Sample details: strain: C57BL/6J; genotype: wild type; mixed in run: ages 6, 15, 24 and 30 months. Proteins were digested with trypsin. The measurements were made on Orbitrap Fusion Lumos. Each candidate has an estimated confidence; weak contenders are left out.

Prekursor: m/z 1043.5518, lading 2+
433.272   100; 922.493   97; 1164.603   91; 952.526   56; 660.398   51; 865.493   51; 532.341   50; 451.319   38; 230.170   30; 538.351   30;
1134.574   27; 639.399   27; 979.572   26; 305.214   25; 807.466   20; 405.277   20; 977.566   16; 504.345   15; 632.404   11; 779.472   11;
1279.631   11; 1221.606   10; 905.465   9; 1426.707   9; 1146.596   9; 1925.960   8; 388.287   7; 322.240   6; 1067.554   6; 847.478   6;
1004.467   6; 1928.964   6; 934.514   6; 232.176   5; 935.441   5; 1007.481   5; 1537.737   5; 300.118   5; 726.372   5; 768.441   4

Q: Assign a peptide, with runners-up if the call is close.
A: (tmtpro)-QVQFDPDSPETSK(tmtpro)
P(correct): 0.99

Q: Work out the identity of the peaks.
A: y1 +K(tmtpro) = 451.319, y2 +S = 538.351, y3 +T = 639.399, y4 +E = 768.441, y5 +P = 865.493, y6 +S = 952.526, y7 +D = 1067.554, y8 +P = 1164.603, y9 +D = 1279.631, y10 +F = 1426.707, b1 +(tmtpro)-Q = 433.272, b2 +V = 532.341, b3 +Q = 660.398, b4 +F = 807.466, b5 +D = 922.493, b7 +PD = 1134.574, b8 +S = 1221.606, y5-H2O = 847.478, y6-H2O = 934.514, y8-H2O = 1146.596, y11-NH3 = 1537.737, b5-NH3 = 905.465, a1 = 405.277, a2 = 504.345, a3 = 632.404, a4 = 779.472, int PDS = 300.118, whole tag = 305.214

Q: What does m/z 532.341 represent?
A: The peak at m/z 532.341 comes from b2, that is, the first 2 residues (QV), charge 1+.

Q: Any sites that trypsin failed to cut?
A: No site was missed.